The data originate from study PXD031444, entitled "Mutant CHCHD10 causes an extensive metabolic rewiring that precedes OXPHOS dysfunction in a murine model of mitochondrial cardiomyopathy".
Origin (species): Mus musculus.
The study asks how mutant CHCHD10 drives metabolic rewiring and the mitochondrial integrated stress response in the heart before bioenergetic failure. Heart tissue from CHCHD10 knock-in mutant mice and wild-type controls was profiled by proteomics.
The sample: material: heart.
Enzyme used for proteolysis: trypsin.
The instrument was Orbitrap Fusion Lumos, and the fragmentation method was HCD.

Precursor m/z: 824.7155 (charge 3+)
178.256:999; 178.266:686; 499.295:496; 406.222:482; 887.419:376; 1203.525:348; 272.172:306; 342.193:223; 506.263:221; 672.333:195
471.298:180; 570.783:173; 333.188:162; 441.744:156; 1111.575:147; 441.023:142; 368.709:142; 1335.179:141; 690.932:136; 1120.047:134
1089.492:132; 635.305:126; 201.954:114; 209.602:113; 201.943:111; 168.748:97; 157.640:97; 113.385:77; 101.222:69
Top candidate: (+304.21)-GHPSAGAEEEGGSDGSAAEAEPR
Reliability: 99%
Formula: C93[13C]7H155N29[15N]2O42; Cleavages seen: 10 of 22; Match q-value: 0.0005; From protein: Eukaryotic translation initiation factor 3 subunit B (Eif3b, Q8JZQ9); Organism: Mus musculus; Order not fixed by the main ion series: G1-H2, P3-S4, A5-G6, G11-D14, G15-A17, A18-E21, P22-R23
Assignments: y(2)+ (272.172), y(6)+ (672.333), y(9)+ (887.419), y(13)+ (1203.525), b(2)+ (499.295), b(4)++ (342.193), b(6)++ (406.222), b(7)++ (441.744), b(8)++ (506.263), b(9)++ (570.783), b(10)++ (635.305), b(4)-H2O++ (333.188), b(5)-H2O++ (368.709), a(2)+ (471.298)